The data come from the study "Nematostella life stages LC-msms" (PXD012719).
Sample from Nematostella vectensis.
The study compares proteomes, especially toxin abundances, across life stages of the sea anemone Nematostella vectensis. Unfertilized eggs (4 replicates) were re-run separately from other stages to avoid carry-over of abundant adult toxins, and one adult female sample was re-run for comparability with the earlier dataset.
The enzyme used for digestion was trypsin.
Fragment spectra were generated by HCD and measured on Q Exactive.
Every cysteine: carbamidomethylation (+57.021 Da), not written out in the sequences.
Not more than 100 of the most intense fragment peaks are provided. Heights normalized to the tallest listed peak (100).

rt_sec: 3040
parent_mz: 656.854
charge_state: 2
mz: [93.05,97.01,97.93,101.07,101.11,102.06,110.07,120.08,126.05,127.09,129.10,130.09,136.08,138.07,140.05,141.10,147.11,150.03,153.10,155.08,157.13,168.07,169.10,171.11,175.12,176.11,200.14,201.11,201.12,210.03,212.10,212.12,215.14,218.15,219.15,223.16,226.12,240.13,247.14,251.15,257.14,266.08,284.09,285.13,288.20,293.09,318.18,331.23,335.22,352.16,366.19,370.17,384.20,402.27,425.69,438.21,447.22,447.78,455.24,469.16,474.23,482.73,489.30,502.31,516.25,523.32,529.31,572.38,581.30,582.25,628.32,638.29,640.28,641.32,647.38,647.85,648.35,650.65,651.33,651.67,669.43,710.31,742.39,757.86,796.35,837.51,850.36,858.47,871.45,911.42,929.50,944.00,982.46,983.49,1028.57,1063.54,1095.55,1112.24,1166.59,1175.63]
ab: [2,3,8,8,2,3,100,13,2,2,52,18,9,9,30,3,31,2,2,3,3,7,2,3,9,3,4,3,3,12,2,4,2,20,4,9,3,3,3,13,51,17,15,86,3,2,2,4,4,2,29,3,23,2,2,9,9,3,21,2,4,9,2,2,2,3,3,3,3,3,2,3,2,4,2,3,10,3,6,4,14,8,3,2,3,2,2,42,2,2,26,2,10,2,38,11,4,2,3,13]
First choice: HFVAPNGTSAIAK (secure, 99%)
Calculated monoisotopic mass: 1311.6935 Da | Backbone bonds with an ion: 10 of 12 | Protein match: Amine oxidase domain-containing protein (NEMVEDRAFT_v1g211951, A7SGJ0) | Protein positions: 105-117 | Protein's organism: Nematostella vectensis | Measured neutral mass: 1311.693 Da
Peak assignments:
101.11,immonium K
110.07,immonium H
120.08,immonium F
129.10,y1-H2O+
130.09,y1-NH3+
141.10,internal-AP-CO
147.11,y1+
169.10,internal-AP
171.11,internal-VA
200.14,y2-H2O+
201.12,y2-NH3+
212.10,internal-PN
218.15,y2+
219.15,internal-FV-CO
247.14,internal-FV
257.14,a2+
285.13,b2+
318.18,internal-FVA
331.23,y3+
366.19,b3-H2O+
370.17,internal-PNGT
384.20,b3+
402.27,y4+
447.22,b9-H2O++
455.24,b4+
482.73,b10-H2O++
489.30,y5+
647.38,y7+
647.85,prec-H2O++
858.47,y9+
929.50,y10+
982.46,b10+
1028.57,y11+
1095.55,b11+
1166.59,b12+
1175.63,y12+